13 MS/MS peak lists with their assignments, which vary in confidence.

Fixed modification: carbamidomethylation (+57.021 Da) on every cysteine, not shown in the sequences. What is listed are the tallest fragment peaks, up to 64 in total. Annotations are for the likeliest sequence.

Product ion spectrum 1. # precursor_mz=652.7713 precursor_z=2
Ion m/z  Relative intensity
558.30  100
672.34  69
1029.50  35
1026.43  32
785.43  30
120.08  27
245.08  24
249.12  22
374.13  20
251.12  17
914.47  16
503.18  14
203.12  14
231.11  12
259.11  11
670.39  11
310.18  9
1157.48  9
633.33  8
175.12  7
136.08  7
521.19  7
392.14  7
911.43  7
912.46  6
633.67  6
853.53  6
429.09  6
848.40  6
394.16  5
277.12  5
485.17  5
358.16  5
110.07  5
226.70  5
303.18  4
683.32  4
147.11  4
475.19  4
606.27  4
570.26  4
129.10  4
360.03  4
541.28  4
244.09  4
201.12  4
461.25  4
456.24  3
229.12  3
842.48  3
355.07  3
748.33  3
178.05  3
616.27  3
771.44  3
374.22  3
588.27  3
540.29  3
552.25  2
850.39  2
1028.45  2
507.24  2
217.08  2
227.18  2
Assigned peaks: 147.11 y1; 310.18 y2; 1026.43 y8; 1157.48 y9; 129.10 y1-H2O; 251.12 a2; 120.08 imm. F; 136.08 imm. Y
Rank 1: FMDEDEEVYK, 55% or something unlisted, 45%

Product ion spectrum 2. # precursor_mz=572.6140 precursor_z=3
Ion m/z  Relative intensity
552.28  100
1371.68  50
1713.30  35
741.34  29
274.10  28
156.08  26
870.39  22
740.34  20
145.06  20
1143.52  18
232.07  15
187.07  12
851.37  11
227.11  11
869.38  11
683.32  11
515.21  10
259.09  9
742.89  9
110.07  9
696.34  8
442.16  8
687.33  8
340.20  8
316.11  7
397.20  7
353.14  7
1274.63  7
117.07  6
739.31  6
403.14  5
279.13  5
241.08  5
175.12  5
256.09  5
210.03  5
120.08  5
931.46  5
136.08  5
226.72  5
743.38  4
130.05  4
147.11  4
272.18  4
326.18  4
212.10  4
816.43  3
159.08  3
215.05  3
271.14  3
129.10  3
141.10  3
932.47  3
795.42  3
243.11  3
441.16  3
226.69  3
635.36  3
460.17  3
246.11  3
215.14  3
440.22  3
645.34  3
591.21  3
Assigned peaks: 175.12 y1; 696.34 y6; 795.42 y7; 932.47 y8; 1274.63 y11; 1371.68 y12; 742.89 y13^2+; 232.07 b2; 110.07 imm. H
Rank 1: ACLPNLDHVGHPTER, 99%

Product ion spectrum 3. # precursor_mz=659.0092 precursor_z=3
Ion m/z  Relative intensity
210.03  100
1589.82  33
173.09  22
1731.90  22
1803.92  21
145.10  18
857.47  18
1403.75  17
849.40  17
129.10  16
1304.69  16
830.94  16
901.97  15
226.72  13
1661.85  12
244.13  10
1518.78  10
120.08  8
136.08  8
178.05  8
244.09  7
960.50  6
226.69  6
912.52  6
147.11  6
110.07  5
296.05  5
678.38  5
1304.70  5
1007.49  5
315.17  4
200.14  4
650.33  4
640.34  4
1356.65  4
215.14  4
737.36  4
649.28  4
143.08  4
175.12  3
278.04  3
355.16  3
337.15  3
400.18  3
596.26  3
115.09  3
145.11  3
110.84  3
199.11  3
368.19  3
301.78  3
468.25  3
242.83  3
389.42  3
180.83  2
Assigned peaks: 147.11 y1; 857.47 y8; 1304.69 y12; 1403.75 y13; 1518.78 y14; 1589.82 y15; 830.94 y16^2+; 1731.90 y17; 901.97 y18^2+; 173.09 b2; 244.13 b3; 315.17 b4; 129.10 y1-H2O; 368.19 b5-H2O; 849.40 b18-H2O^2+; 145.10 a2; 115.09 internal-AA-CO; 143.08 internal-AA; 244.09 internal-NE; 120.08 imm. F
Rank 1: TAAAAADVN[Deamidated]GFKPLSGNELK, 85% or something unlisted, 15%

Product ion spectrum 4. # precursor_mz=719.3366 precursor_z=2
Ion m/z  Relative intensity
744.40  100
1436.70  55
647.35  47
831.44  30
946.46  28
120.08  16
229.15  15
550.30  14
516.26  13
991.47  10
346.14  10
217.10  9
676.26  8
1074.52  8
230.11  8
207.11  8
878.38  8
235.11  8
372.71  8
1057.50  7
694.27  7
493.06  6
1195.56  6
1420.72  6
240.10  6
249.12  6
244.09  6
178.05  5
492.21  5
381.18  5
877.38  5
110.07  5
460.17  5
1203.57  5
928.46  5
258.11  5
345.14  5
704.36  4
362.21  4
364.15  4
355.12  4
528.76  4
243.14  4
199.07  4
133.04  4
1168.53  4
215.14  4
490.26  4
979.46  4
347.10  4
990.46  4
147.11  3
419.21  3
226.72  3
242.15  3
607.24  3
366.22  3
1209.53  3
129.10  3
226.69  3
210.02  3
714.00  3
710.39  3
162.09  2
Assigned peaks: 229.15 y2; 366.22 y3; 550.30 y5; 647.35 y6; 744.40 y7; 372.71 y7^2+; 831.44 y8; 946.46 y9; 1074.52 y10; 1203.57 y11; 235.11 b2; 364.15 b3; 492.21 b4; 607.24 b5; 694.27 b6; 1209.53 b11; 928.46 y9-H2O; 1057.50 y10-NH3; 528.76 y10-H2O^2+; 217.10 b2-H2O; 346.14 b3-H2O; 676.26 b6-H2O; 207.11 a2; 230.11 internal-EQ-CO; 240.10 internal-EQ-H2O; 244.09 internal-QD; 258.11 internal-EQ; 345.14 internal-SEQ; 419.21 internal-PPSH; 460.17 internal-SEQD; 516.26 internal-PPPSH; 110.07 imm. H; 120.08 imm. F
Rank 1: FSEQDSPPPSHPL, 99%

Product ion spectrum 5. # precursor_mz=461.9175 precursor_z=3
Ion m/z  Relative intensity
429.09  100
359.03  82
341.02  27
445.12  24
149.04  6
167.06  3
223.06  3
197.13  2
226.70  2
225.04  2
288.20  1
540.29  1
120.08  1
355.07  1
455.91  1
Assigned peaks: 288.20 y2; 540.29 y4; 455.91 prec-H2O^3+; 120.08 imm. F
Rank 1: QIDFQVLHDLR, 55% or something unlisted, 45%

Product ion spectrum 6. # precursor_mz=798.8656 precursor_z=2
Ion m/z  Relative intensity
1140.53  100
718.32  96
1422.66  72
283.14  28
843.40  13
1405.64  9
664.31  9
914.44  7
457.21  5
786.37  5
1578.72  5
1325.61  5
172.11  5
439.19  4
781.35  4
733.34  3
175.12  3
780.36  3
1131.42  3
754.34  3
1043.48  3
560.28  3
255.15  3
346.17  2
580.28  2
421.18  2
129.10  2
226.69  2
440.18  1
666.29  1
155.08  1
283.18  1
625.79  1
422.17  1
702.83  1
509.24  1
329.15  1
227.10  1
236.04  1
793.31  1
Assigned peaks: 175.12 y1; 560.28 y5; 786.37 y7; 843.40 y8; 914.44 y9; 1043.48 y10; 1140.53 y11; 1325.61 y13; 1422.66 y14; 329.15 b4; 457.21 b5; 754.34 b8; 625.79 y12-H2O^2+; 1405.64 y14-NH3; 702.83 y14-H2O^2+; 439.19 b5-H2O; 440.18 b5-NH3; 155.08 internal-PG; 227.10 internal-PE; 283.14 internal-PGQ; 509.24 internal-PGQPE; 580.28 internal-PGQPEA
Rank 1: SSPGQPEAGPEGAQER, 99%

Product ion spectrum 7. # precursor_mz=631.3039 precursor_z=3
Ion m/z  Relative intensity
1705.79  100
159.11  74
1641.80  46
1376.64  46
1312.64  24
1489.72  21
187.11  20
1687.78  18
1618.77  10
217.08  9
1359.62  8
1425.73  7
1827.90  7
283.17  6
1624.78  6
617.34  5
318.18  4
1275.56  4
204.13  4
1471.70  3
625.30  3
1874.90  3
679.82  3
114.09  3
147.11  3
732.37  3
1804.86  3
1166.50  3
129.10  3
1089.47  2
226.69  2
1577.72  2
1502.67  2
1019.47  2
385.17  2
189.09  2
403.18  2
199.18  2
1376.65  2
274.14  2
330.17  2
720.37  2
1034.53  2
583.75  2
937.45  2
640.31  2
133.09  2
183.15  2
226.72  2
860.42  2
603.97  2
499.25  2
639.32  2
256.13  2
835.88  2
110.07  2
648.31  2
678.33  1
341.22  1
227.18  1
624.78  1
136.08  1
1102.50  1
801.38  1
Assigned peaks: none made
Rank 1: no reliable match

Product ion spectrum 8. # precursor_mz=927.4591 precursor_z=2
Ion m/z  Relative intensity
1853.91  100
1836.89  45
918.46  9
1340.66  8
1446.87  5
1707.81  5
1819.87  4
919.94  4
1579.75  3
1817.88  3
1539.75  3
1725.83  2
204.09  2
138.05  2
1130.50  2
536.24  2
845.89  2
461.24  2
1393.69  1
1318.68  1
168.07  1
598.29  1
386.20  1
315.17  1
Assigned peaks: 461.24 y4; 598.29 y5; 1340.66 y12; 1539.75 y14; 315.17 b3; 386.20 b4; 1393.69 b13; 1579.75 b15; 1707.81 b16; 845.89 b16-NH3^2+; 918.46 prec-H2O^2+; 1853.91 prec
Rank 1: QSVAQPLGPENLHGEQK + a sodium ion in place of a proton (+21.982 Da) (site open), 90%

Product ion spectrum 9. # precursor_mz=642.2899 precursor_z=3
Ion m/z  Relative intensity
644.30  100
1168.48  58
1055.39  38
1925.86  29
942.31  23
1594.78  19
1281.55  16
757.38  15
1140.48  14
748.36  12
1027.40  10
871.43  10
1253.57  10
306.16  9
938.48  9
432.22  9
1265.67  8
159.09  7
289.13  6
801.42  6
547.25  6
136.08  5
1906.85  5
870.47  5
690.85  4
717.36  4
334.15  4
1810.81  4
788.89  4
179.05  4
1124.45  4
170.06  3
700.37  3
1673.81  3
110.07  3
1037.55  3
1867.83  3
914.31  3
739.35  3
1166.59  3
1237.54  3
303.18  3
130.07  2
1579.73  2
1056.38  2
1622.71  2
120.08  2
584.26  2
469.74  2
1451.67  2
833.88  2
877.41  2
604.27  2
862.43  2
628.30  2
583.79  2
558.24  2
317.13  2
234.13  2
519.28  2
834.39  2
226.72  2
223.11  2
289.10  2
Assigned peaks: 303.18 y3; 432.22 y4; 547.25 y5; 644.30 y6; 757.38 y7; 870.47 y8; 1451.67 y13; 1579.73 y14; 833.88 y15^2+; 877.41 y16^2+; 1810.81 y17; 604.27 y17^3+; 1867.83 y18; 942.31 b10; 1055.39 b11; 1168.48 b12; 1281.55 b13; 914.31 a10; 1027.40 a11; 1140.48 a12; 1253.57 a13
Rank 1: GGGSSQAETELLIPDEAGR with a calcium ion in place of two protons (+37.947 Da) (unlocalised), 90%

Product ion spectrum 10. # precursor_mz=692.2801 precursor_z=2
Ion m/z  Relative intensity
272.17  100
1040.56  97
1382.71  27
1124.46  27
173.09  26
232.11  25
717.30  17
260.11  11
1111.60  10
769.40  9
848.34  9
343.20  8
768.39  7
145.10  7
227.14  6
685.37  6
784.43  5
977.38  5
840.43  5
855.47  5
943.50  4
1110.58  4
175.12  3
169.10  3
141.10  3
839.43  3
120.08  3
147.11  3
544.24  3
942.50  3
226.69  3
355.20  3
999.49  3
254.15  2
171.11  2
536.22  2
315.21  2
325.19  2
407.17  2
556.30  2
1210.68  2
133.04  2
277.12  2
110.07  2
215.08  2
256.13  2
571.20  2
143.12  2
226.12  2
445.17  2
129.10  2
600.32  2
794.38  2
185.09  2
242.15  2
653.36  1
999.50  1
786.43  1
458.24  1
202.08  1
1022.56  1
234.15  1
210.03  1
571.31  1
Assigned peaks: 147.11 y1; 717.30 y6; 848.34 y7; 977.38 y8; 1124.46 y9; 260.11 b2; 407.17 b3; 536.22 b4; 129.10 y1-H2O; 133.04 a1; 232.11 a2; 571.20 internal-PN[Deamidated]END; 120.08 imm. F
Rank 1: CVFEMPN[Deamidated]ENDK, 70% or CVFEMPNEN[Deamidated]DK, 25%
The doubt is over which residue is modified.

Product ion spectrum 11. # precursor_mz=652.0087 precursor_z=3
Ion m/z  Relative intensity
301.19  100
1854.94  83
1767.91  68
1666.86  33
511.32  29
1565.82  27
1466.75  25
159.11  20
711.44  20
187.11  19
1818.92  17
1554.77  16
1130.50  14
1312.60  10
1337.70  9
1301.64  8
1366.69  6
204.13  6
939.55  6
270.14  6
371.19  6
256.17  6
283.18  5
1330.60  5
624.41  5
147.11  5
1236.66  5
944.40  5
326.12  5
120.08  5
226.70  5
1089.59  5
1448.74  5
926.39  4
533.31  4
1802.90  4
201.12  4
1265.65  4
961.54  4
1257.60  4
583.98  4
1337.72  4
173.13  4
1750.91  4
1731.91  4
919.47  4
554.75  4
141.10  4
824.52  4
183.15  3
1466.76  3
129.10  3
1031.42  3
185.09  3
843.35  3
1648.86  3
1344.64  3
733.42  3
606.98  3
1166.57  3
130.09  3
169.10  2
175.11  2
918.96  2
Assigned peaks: 147.11 y1; 204.13 y2; 301.19 y3; 511.32 y5; 256.17 y5^2+; 624.41 y6; 711.44 y7; 824.52 y8; 961.54 y9; 1089.59 y10; 1236.66 y11; 1337.70 y12; 1466.75 y13; 1565.82 y14; 1666.86 y15; 1767.91 y16; 1854.94 y17; 187.11 b2; 1130.50 b10; 1330.60 b12; 129.10 y1-H2O; 130.09 y1-NH3; 283.18 y3-H2O; 1448.74 y13-H2O; 1648.86 y15-H2O; 918.96 y17-H2O^2+; 169.10 b2-H2O; 270.14 b3-H2O; 371.19 b4-H2O; 1312.60 b12-H2O; 159.11 a2; 173.13 internal-TV-CO; 201.12 internal-TV; 120.08 imm. F
Rank 1: VSTTVETFQDLSLPIPGK plus a sodium ion in place of a proton (+21.982 Da), site not determined, 90%

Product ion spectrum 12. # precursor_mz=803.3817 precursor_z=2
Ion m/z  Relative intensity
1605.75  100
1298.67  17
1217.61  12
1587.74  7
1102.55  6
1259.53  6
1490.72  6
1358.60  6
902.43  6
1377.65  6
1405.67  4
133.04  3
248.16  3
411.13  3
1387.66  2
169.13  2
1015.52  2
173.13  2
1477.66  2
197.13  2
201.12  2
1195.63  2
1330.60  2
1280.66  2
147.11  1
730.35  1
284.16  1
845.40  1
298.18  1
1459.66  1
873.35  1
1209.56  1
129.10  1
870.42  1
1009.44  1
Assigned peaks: 147.11 y1; 248.16 y2; 870.42 y8; 1217.61 y11; 1377.65 y12; 1490.72 y13; 873.35 b7; 1259.53 b11; 1358.60 b12; 1459.66 b13; 129.10 y1-H2O; 1102.55 y10-H2O; 201.12 a2; 1330.60 a12; 1605.75 prec; 133.04 imm. C(cam)
Rank 1: DLCPHLDSIGEVTK with a sodium ion in place of a proton (+21.982 Da) (unlocalised), 90%

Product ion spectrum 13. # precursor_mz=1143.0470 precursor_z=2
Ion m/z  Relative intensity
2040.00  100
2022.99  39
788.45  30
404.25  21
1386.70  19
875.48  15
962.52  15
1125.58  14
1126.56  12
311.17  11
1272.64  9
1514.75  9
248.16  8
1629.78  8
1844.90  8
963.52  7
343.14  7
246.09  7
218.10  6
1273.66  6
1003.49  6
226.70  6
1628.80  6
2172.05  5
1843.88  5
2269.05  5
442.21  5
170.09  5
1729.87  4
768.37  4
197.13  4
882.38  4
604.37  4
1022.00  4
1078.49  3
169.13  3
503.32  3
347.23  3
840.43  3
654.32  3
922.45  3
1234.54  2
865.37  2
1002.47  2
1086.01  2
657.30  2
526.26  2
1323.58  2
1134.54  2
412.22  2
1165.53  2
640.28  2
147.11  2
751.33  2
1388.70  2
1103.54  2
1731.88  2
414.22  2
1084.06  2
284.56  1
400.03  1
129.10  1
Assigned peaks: 147.11 y1; 248.16 y2; 347.23 y3; 404.25 y4; 503.32 y5; 604.37 y6; 788.45 y8; 875.48 y9; 962.52 y10; 1125.58 y11; 1272.64 y12; 1386.70 y13; 1514.75 y14; 1628.80 y15; 1729.87 y16; 1843.88 y17; 922.45 y17^2+; 2040.00 y19; 1086.01 y20^2+; 246.09 b2; 343.14 b3; 442.21 b4; 657.30 b6; 1323.58 b11; 129.10 y1-H2O; 2022.99 y19-NH3; 640.28 b6-NH3; 882.38 b8-NH3; 218.10 a2; 414.22 a4; 1134.54 prec-NH3^2+; 169.13 internal-PV-CO; 197.13 internal-PV; 311.17 internal-PVN; 412.22 internal-PVNT; 526.26 internal-PVNTN; 654.32 internal-PVNTNQ; 1629.78 y15 M+1; 1844.90 y17 M+1
Rank 1: NMPVNTNQNFYSSPSTVGVTK, 99%

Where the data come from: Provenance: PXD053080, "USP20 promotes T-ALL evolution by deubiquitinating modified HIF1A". The sample was prepared from Homo sapiens. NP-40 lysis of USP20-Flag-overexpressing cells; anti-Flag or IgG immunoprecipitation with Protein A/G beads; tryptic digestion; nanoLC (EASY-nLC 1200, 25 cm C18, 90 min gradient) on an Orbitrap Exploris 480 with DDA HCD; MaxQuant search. Proteins were proteolysed with trypsin. Instrument: Orbitrap Exploris 480. Where isotope peaks gave a fragment's charge, it was converted to its singly charged m/z.